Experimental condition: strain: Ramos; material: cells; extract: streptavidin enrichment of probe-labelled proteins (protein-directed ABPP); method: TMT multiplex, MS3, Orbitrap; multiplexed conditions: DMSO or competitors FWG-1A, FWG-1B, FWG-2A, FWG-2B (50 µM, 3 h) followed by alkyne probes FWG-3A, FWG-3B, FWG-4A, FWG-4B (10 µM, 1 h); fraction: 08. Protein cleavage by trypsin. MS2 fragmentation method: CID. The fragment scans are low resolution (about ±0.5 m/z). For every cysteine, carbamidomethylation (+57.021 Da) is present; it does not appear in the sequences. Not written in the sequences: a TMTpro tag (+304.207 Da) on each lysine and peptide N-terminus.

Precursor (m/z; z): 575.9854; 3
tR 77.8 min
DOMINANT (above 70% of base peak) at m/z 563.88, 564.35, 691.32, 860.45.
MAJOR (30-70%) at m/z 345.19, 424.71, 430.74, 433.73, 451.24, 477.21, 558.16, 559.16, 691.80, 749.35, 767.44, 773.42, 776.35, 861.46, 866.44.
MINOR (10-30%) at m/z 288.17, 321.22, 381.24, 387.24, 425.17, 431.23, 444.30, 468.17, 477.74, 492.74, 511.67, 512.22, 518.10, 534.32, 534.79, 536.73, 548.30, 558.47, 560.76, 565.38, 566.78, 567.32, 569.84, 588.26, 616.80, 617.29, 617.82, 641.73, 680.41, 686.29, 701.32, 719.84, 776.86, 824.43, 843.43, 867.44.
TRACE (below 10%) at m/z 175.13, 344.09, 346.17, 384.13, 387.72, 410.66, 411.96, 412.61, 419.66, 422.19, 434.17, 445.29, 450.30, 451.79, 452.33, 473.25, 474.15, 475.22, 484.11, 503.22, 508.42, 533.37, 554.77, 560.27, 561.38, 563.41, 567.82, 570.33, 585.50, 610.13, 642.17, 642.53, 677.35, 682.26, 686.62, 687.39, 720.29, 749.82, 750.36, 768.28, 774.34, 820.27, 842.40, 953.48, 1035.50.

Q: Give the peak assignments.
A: 860.45 = y8, 691.32 = b10(2+), 866.44 = b5, 345.19 = y3, 477.21 = b6(2+), 558.16 = y5, 430.74 = y8(2+), 773.42 = y7, 861.46 = y8 iso1, 767.44 = b4, 776.35 = b12(2+), 719.84 = b11(2+), 444.30 = y4, 686.29 = y6, 680.41 = b3, 641.73 = b9(2+), 867.44 = b5 iso1, 288.17 = y2, 387.24 = y7(2+), 843.43 = y8-17, 175.13 = y1, 768.28 = b4 iso1, 953.48 = b6, 774.34 = y7 iso1, 445.29 = y4 iso1, 842.40 = y8-18

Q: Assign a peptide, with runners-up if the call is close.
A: LFDSVSSQNVGLR (confidence 0.99)

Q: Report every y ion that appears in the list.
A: y1, y2, y3, y4, y5, y6, y7 and y8.

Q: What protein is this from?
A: Importin-5 (IPO5, O00410), residues 136 to 148.